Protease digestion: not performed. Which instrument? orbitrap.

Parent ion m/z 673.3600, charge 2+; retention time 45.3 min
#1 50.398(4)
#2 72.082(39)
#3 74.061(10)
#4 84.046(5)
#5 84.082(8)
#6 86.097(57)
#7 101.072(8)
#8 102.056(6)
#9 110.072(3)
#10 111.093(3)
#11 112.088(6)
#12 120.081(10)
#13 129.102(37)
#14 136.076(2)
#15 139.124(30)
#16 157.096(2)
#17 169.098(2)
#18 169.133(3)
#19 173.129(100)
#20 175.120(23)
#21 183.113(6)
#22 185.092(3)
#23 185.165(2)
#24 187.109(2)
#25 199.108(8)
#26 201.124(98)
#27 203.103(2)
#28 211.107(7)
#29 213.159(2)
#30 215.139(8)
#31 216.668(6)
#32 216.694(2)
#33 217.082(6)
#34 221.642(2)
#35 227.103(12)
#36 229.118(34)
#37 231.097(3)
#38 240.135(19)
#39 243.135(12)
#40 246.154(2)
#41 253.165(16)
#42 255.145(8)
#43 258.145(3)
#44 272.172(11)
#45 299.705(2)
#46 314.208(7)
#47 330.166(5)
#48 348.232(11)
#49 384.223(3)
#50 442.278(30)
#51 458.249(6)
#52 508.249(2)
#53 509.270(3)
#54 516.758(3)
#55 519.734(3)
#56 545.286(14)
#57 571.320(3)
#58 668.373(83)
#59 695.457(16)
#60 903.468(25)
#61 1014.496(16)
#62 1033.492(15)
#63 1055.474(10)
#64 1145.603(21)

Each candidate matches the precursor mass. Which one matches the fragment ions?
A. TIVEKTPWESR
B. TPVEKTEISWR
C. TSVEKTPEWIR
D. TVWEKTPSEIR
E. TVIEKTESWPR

E

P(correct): 99%
Assigned peaks: 72.082 -> immonium V; 74.061 -> a1; 84.046 -> immonium E-H2O; 84.082 -> immonium K-NH3; 86.097 -> immonium L/I; 102.056 -> immonium E; 112.088 -> immonium R-NH3; 173.129 -> a2; 175.120 -> y1; 183.113 -> b2-H2O; 185.165 -> int(VI-CO); 201.124 -> b2; 203.103 -> int(TE-CO); 213.159 -> int(VI); 215.139 -> int(IE-CO); 217.082 -> int(ES); 231.097 -> int(TE); 240.135 -> int(EK-H2O); 243.135 -> int(IE); 255.145 -> y2-NH3; 258.145 -> int(EK); 272.172 -> y2; 314.208 -> b3; 458.249 -> y3; 508.249 -> y8-NH3++; 516.758 -> y8++; 545.286 -> y4; 903.468 -> y7; 1014.496 -> y8-H2O; 1145.603 -> y9